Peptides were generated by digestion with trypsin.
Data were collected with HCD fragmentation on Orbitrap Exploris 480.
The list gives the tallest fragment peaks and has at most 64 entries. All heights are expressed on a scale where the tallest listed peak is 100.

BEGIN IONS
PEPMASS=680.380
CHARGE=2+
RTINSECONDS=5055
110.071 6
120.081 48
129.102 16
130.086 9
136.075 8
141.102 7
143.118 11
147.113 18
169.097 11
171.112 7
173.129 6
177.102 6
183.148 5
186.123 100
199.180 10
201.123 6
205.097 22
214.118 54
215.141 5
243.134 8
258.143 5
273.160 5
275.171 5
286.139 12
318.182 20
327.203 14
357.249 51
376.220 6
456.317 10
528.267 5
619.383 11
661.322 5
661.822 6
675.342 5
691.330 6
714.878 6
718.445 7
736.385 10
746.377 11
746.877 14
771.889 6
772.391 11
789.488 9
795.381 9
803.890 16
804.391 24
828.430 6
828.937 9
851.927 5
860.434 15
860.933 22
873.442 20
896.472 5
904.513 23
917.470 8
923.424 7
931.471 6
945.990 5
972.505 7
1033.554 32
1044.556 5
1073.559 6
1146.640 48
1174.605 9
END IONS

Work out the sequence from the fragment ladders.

The precursor ion at m/z 680.380 carries charge 2+, so its neutral mass is 1358.745 Da.

y ladder as read from the C-terminus, with water plus a proton (19.018) as the base:
y1 147.113: +128.095 = K
y3 357.249: +210.136 = possibly L/I + P (order not shown)
y4 456.317: +99.068 = V
y5 619.383: +163.066 = Y
y6 718.445: +99.062 = V
y7 789.488: +71.043 = A
y8 904.513: +115.025 = D
y9 1033.554: +129.041 = E
y10 1146.640: +113.086 = L/I
Last y ion to MH+: 213.11 = possibly G + R, or N + V (order not shown)

b series, N-terminal end first, starting from the mass of a proton (1.007):
b2 214.118: +213.111 = possibly G + R, or N + V (order not shown)
b3 327.203: +113.085 = L/I

Result: <gap 213.111>LEDAVYV<gap 210.136>K, incomplete where a mass is shown. L is written for L/I.

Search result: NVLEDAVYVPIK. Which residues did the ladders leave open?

Gap 213.111 -> NV (213.111)
Gap 210.136 -> PI (210.137)
Whole peptide: calculated 1358.745 Da, measured 1358.745.

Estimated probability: 99%
Identified fragments: 129.102: y1-H2O | 130.086: y1-NH3 | 136.075: Y immonium | 143.118: internal-AV-CO | 147.113: y1 | 171.112: internal-AV | 186.123: a2 | 214.118: b2 | 243.134: internal-LE | 286.139: internal-DAV | 327.203: b3 | 357.249: y3 | 456.317: y4 | 619.383: y5 | 718.445: y6 | 789.488: y7 | 904.513: y8 | 1033.554: y9 | 1146.640: y10
Apparently also in the isolation window: FGILDGLM(+15.99)TTVHSTTATQK (3+), giving 205.097: b2 | 275.171: y2 | 318.182: b3 | 376.220: y3 | 736.385: y7 | 873.442: y8 | 972.505: y9 | 1073.559: y10 | 1174.605: y11